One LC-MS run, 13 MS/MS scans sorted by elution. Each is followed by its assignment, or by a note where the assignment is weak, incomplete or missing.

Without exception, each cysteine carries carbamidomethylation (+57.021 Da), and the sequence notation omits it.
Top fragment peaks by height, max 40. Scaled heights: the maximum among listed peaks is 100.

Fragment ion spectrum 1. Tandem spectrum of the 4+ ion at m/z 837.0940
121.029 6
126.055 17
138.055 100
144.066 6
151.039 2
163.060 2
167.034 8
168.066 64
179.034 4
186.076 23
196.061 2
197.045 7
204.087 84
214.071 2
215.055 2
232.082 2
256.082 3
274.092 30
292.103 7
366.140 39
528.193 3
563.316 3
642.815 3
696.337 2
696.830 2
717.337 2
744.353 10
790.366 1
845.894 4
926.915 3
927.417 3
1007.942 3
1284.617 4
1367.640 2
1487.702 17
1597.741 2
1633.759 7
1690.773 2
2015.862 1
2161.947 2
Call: no confident match

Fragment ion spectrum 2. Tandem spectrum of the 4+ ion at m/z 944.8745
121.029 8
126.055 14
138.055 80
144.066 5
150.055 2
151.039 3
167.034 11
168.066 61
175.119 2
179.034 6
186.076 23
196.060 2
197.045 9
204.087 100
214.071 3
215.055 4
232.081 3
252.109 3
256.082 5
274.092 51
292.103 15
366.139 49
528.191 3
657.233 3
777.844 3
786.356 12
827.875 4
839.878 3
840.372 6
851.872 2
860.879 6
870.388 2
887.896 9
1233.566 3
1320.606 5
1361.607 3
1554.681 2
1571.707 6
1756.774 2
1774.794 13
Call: N[+2204.7724]HSCEPCQTLAVR
Probability correct: 0.90
Theoretical neutral mass: 3775.4705 Da | Share of listed intensity explained: 81% | Source protein: Coagulation factor XII (F12, P00748) | Protein's organism: Homo sapiens | Residues the ladder does not order: N1-H2, C4-V12
Marked peaks: {"ox HexNAc fragment": 138.055, "ox HexNAc fragment": 144.066, "ox HexNAc-2H2O": 168.066, "y1": 175.119, "ox HexNAc-H2O": 186.076, "ox HexNAc": 204.087, "b2": 252.109, "ox NeuAc-H2O": 274.092, "ox NeuAc": 292.103, "ox HexHexNAc": 366.139, "ox Hex2HexNAc": 528.191, "ox HexHexNAcNeuAc": 657.233, "Y0++": 786.356, "Y1++": 887.896, "y10": 1233.566, "y11": 1320.606, "Y0": 1571.707, "Y1": 1774.794}

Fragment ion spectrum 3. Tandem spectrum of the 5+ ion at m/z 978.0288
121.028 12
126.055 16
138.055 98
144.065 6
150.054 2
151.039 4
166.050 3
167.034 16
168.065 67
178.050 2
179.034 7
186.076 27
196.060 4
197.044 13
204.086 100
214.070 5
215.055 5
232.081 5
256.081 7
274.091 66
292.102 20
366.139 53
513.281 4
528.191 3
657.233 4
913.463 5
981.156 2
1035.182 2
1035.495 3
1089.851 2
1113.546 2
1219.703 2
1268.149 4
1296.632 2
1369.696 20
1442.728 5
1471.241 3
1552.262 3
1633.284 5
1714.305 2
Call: no confident match

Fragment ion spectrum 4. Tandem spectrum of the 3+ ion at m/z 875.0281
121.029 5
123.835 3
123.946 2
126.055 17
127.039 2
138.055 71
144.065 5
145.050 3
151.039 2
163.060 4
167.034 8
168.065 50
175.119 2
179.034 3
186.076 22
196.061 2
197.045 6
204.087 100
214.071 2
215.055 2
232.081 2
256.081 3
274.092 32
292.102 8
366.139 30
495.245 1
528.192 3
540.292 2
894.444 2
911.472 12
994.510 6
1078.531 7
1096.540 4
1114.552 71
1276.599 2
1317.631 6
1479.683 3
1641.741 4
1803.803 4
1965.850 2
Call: N[+1710.5977]GSLFAFR as its M+1 isotope
Probability correct: 0.90
Theoretical neutral mass: 2621.0638 Da | Share of listed intensity explained: 82% | Source protein: Vitronectin (VTN, P04004) | Protein's organism: Homo sapiens | Residues the ladder does not order: N1-L4, F5-F7
Marked peaks: {"ox HexNAc fragment": 138.055, "ox HexNAc fragment": 144.065, "ox HexNAc-2H2O": 168.065, "y1": 175.119, "ox HexNAc-H2O": 186.076, "ox HexNAc": 204.087, "ox NeuAc-H2O": 274.092, "ox NeuAc": 292.102, "ox HexHexNAc": 366.139, "ox Hex2HexNAc": 528.192, "y4": 540.292, "Y0": 911.472, "Y1": 1114.552, "Y2": 1317.631, "Y3": 1479.683, "Y4": 1641.741, "Y5": 1803.803}

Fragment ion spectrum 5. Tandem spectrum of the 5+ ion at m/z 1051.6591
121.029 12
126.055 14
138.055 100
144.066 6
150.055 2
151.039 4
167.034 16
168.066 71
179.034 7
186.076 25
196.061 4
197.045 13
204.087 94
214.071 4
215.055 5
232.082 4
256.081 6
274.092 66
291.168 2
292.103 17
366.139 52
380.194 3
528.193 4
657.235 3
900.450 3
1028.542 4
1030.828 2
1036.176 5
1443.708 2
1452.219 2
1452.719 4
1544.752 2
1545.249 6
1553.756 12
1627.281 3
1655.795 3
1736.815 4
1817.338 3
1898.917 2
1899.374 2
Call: no confident match

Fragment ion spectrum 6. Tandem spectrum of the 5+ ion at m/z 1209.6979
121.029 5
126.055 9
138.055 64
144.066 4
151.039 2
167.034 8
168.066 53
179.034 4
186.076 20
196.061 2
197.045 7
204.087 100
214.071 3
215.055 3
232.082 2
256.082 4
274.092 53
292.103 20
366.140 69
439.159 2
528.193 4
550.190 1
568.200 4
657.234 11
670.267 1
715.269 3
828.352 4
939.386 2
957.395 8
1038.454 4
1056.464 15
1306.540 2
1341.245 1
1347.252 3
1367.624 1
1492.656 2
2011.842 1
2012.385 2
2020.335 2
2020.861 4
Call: unidentified

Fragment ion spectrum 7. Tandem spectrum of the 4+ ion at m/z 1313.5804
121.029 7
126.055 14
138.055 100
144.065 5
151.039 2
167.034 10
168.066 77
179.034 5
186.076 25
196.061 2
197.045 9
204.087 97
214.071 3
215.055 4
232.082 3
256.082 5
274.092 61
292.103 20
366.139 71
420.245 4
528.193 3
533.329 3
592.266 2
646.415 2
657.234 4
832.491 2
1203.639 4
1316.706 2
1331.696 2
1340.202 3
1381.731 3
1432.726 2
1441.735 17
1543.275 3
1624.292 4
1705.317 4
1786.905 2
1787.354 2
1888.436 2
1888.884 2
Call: MVSHHN[+2569.9046]LTTGATLINEQWLLTTAK as its M+2 isotope
Probability correct: 0.90
Theoretical neutral mass: 5248.2897 Da | Share of listed intensity explained: 86% | Residues the ladder does not order: M1-H5, N6-I14, N15-Q17, T21-K24
Marked peaks: {"ox HexNAc fragment": 138.055, "ox HexNAc fragment": 144.065, "ox HexNAc-2H2O": 168.066, "ox HexNAc-H2O": 186.076, "ox HexNAc": 204.087, "ox NeuAc-H2O": 274.092, "ox NeuAc": 292.103, "ox HexHexNAc": 366.139, "y4": 420.245, "ox Hex2HexNAc": 528.193, "y5": 533.329, "b5": 592.266, "y6": 646.415, "ox HexHexNAcNeuAc": 657.234, "y7": 832.491, "y10": 1203.639, "Y0++": 1340.202, "Y1++": 1441.735, "Y2++": 1543.275, "Y3++": 1624.292, "Y4++": 1705.317}

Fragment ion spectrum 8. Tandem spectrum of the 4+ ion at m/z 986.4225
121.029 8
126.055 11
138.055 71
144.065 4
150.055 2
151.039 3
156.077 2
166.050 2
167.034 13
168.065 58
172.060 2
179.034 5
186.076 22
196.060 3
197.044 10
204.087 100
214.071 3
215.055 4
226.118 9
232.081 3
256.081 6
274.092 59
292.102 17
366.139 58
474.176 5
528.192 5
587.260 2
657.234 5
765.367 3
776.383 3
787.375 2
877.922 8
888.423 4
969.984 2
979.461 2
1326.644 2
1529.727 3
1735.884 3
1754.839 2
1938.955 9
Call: ALPQPQN[+2204.7724]VTSLLGCTH as its M+2 isotope
Probability correct: 0.90
Theoretical neutral mass: 3939.6448 Da | Share of listed intensity explained: 83% | Source protein: Hemopexin (HPX, P02790) | Protein's organism: Homo sapiens | Residues the ladder does not order: A1-L2, P3-Q4, P5-V8, S10-L11, G13-T15
Marked peaks: {"ox HexNAc fragment": 138.055, "ox HexNAc fragment": 144.065, "y1": 156.077, "ox HexNAc-2H2O": 168.065, "ox HexNAc-H2O": 186.076, "ox HexNAc": 204.087, "internal-PQ": 226.118, "ox NeuAc-H2O": 274.092, "ox NeuAc": 292.102, "ox HexHexNAc": 366.139, "y4": 474.176, "ox Hex2HexNAc": 528.192, "y5": 587.260, "ox HexHexNAcNeuAc": 657.234, "y14++": 776.383, "y7": 787.375, "y8": 888.423, "Y1++": 969.984, "y12": 1326.644, "Y0": 1735.884, "Y1": 1938.955}

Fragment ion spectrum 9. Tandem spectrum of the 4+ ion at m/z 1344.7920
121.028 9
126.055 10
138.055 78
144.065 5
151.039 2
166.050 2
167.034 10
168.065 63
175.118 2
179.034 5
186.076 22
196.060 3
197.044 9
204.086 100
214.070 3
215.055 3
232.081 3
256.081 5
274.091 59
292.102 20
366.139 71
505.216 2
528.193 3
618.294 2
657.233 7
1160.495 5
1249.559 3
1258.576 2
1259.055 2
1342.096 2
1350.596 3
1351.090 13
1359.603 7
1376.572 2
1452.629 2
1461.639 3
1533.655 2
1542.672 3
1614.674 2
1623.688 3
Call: no confident match

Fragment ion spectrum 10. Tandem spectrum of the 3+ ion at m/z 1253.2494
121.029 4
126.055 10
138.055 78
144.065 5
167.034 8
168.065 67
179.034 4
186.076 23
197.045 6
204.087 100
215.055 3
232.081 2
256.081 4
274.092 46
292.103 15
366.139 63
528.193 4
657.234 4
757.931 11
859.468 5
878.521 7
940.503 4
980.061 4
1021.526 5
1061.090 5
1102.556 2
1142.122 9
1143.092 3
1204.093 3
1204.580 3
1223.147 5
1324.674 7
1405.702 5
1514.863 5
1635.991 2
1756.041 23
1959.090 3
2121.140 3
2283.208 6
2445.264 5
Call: unknown

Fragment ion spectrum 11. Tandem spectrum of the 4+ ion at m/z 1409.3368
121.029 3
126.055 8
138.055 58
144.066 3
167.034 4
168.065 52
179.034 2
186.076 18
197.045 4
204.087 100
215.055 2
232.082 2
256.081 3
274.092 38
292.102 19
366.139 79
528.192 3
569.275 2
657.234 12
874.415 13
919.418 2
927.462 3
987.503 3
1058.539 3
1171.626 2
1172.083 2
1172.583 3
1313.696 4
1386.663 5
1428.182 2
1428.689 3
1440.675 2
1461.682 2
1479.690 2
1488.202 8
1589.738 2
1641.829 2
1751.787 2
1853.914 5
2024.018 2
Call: N[+2861.0001]ISDGFDGIPDNVDAALALPAHSYSGR as its M+1 isotope
Probability correct: 0.90
Theoretical neutral mass: 5632.3151 Da | Share of listed intensity explained: 92% | Source protein: Vitronectin (VTN, P04004) | Protein's organism: Homo sapiens | Residues the ladder does not order: N1-D4, G5-D7, G8-I9, P10-D11, N12-D14, P20-H22, S23-R27
Marked peaks: {"ox HexNAc fragment": 138.055, "ox HexNAc fragment": 144.066, "ox HexNAc-2H2O": 168.065, "ox HexNAc-H2O": 186.076, "ox HexNAc": 204.087, "ox NeuAc-H2O": 274.092, "ox NeuAc": 292.102, "ox HexHexNAc": 366.139, "ox Hex2HexNAc": 528.192, "y5": 569.275, "ox HexHexNAcNeuAc": 657.234, "y8": 874.415, "b9": 919.418, "y18++": 927.462, "y9": 987.503, "y10": 1058.539, "y11": 1171.626, "y23++": 1172.083, "y23++ isotope": 1172.583, "y13": 1313.696, "Y0++": 1386.663, "Y1++": 1488.202, "Y2++": 1589.738, "y16": 1641.829, "Y4++": 1751.787, "y18": 1853.914, "y20": 2024.018}

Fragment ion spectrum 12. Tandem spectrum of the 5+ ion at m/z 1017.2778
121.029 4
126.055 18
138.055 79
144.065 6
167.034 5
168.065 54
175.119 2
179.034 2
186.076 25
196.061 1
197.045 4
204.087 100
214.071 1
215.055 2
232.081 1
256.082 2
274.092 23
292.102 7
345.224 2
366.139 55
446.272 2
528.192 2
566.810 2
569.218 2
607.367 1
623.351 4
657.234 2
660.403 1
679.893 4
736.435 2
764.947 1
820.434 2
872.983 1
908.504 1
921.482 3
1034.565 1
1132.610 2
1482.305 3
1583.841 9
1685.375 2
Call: LSLHRPALEDLLLGSEAN[+2116.7564]LTCTLTGLR as its M+2 isotope
Probability correct: 0.90
Theoretical neutral mass: 5079.3474 Da | Share of listed intensity explained: 90% | Residues the ladder does not order: L1-R5, P6-D10, S15-E16, T22-L23, G25-L26
Marked peaks: {"ox HexNAc fragment": 138.055, "ox HexNAc fragment": 144.065, "ox HexNAc-2H2O": 168.065, "y1": 175.119, "ox HexNAc-H2O": 186.076, "ox HexNAc": 204.087, "ox NeuAc-H2O": 274.092, "ox NeuAc": 292.102, "y3": 345.224, "ox HexHexNAc": 366.139, "y4": 446.272, "ox Hex2HexNAc": 528.192, "b10++": 566.810, "b5": 607.367, "b11++": 623.351, "ox HexHexNAcNeuAc": 657.234, "y6": 660.403, "b12++": 679.893, "b13++": 736.435, "b14++": 764.947, "y7": 820.434, "b16++": 872.983, "b17++": 908.504, "y8": 921.482, "y9": 1034.565, "b10": 1132.610, "Y0++": 1482.305, "Y1++": 1583.841, "Y2++": 1685.375}

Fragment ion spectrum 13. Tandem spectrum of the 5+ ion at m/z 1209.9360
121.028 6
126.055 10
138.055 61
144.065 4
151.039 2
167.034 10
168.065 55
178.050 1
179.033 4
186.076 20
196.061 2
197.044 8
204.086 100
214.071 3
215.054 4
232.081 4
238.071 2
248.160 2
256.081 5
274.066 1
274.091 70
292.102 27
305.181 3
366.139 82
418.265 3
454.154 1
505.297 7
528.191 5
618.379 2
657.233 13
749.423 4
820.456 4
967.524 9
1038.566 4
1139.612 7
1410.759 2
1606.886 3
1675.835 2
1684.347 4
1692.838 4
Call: no peptide assigned

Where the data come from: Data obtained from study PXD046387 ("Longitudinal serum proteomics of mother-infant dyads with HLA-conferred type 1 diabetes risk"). The specimen is from Homo sapiens. Experimental condition: material: serum; clinical group: HLA-conferred type 1 diabetes risk; time: time of delivery. Digestion: trypsin. Precursors were fragmented using HCD; instrument: Q Exactive HF.